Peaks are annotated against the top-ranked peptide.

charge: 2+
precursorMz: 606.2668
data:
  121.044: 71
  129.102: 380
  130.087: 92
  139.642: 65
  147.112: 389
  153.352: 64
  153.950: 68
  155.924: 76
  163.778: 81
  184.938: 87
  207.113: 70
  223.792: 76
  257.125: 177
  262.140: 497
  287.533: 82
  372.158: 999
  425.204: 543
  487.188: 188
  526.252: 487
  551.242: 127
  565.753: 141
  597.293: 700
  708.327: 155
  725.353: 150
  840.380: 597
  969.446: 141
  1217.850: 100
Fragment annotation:
147.112  y1
262.140  y2
425.204  y3
526.252  y4
597.293  y5
725.353  y6
840.380  y7
372.158  b3
487.188  b4
129.102  y1-H2O
130.087  y1-NH3
708.327  y6-NH3
207.113  b2-H2O
Proposed sequence: [Gln->pyro-Glu]-QLM[Oxidation]DQATYDK
Confidence in the match: 99%
PTMs: cyclisation to pyroglutamate on the N-terminus and oxidation on M3 | Formula: C51H78N12O20S | Matched intensity: 79% | Backbone bonds with an ion: 7 of 9 | Measured neutral mass: 1210.519 Da | Order taken from the database: Q1-M3

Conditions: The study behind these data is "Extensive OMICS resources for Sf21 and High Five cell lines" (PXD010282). The study covers Spodoptera frugiperda and Trichoplusia ni. Recorded for this sample: strain: High Five; material: cells; extract: tryptic peptides, high pH reversed-phase prefractionated; method: MaxQuant Andromeda peak list, HCD FTMS. The protease used was trypsin. Charge deconvolution was applied to those fragments whose charge was readable.